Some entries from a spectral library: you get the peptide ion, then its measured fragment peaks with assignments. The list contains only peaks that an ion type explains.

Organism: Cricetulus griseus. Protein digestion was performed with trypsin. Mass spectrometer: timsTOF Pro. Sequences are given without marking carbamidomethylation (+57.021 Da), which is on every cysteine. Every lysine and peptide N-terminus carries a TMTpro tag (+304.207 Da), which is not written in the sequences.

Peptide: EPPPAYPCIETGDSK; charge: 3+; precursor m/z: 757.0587
(136.076, 0.93) [immonium Y] (371.177, 0.21) [internal-PCI]
(401.204, 0.12) [internal-IETG] (434.257, 1.00) [b1]
(451.320, 0.21) [y1] (500.219, 0.07) [internal-PCIE]
(526.267, 0.15) [internal-PPPAY] (527.281, 0.30) [y7++]
(531.311, 0.08) [b2] (538.351, 0.26) [y2]
(600.371, 0.08) [a3] (601.267, 0.09) [internal-PCIET]
(628.360, 0.10) [b3] (635.366, 0.06) [y3-H2O]
(653.386, 0.24) [y3] (655.830, 0.15) [y9++]
(686.294, 0.07) [internal-PPAYPC] (710.400, 0.46) [y4]
(728.354, 0.06) [y10-H2O++] (764.382, 0.06) [y11-NH3++]
(796.453, 0.67) [b5] (811.443, 0.83) [y5]
(940.493, 0.51) [y6] (959.514, 0.52) [b6]
(1053.582, 0.13) [y7] (1311.659, 0.10) [b9-H2O]
Estimated confidence: 99%